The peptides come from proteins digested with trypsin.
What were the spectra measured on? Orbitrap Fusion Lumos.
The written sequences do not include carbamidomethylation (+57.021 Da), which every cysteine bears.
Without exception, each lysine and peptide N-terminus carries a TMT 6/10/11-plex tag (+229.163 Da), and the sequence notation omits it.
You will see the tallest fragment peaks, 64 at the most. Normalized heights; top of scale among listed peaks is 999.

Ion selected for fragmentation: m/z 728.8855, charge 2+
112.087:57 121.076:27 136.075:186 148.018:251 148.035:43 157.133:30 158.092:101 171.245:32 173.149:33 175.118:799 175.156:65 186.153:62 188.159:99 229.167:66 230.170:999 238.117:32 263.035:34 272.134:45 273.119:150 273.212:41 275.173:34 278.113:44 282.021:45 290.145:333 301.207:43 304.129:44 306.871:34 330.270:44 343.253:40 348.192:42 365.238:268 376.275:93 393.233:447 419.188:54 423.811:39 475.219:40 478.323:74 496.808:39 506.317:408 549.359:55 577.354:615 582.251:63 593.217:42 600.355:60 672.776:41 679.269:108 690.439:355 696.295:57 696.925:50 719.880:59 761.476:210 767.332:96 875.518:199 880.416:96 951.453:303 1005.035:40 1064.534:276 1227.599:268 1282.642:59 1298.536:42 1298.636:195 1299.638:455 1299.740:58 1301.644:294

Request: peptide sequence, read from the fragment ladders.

Precursor at m/z 728.8855 and 2+, hence neutral mass 1455.756 Da.

The y ladder begins at 19.018 (water plus a proton) and is read from the C-terminus:
y1 175.118: +156.100 = R
y2 290.145: +115.027 = D
y3 419.188: +129.043 = E
y4 582.251: +163.063 = Y
y5 696.295: +114.044 = N
y6 767.332: +71.037 = A
y7 880.416: +113.084 = L/I
y8 951.453: +71.037 = A
y9 1064.534: +113.081 = L/I
Delta mass, final y ion to intact peptide (MH+): 392.23 = Y with the terminal +229.16

b ladder from the N-terminus, baseline proton = 1.007:
b1 393.233: +392.226 = Y with the terminal +229.16
b2 506.317: +113.084 = L/I
b3 577.354: +71.037 = A
b4 690.439: +113.085 = L/I
b5 761.476: +71.037 = A
b6 875.518: +114.042 = N
b? 1282.642: +407.124 = a gap, not read here
From the last b ion to the whole peptide (MH+ - H2O): 156.11 = R

We match the spectrum to YLAIANYEDR, calculated mass 1455.756 Da. Caveat: nothing in these steps tells L from I.

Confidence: secure
Assigned peaks: intact tag at 230.170; y1 at 175.118; b3 at 577.354; b1 at 393.233; b2 at 506.317; b4 at 690.439; y2 at 290.145; y8 at 951.453; y9 at 1064.534; a1 at 365.238; b5 at 761.476; b6 at 875.518; imm(Y) at 136.075; y2-NH3 at 273.119; y5-NH3 at 679.269; y1-NH3 at 158.092; y7 at 880.416; y6 at 767.332; a2 at 478.323; y4 at 582.251; parent-H2O^2+ at 719.880; b9 at 1282.642; y5 at 696.295; imm(R-NH3) at 112.087; a3 at 549.359; y3 at 419.188; y2-H2O at 272.134; int NY at 278.113